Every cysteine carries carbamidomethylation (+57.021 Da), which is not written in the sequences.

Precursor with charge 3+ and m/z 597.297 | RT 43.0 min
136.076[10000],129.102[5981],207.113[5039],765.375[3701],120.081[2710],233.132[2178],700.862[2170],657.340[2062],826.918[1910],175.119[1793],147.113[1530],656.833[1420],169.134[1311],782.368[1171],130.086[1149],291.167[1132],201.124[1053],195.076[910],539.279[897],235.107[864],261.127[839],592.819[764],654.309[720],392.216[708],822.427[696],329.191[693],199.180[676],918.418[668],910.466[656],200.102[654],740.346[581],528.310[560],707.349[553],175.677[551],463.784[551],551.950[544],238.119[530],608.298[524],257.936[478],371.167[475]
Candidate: M(ox)LESEEERLNITPGR
Posterior probability: 99%
Modifications: oxidation on M1 | Share of listed intensity explained: 33% | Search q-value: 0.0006 | Neutral mass: 1788.869 Da
Fragment annotation:
| m/z | ion |
|---|---|
| 175.12 | y1 +R |
| 329.19 | y3 +PG |
| 463.78 | y8^2+ |
| 528.31 | y9^2+ +E |
| 592.82 | y10^2+ +E |
| 657.34 | y11^2+ +E |
| 700.86 | y12^2+ +S |
| 765.38 | y13^2+ +E |
| 261.13 | b2 +M(ox)L |
| 207.11 | y4-17^2+ |
| 233.13 | a2 |

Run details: The digest was prepared with trypsin. Data were collected on Q Exactive HF.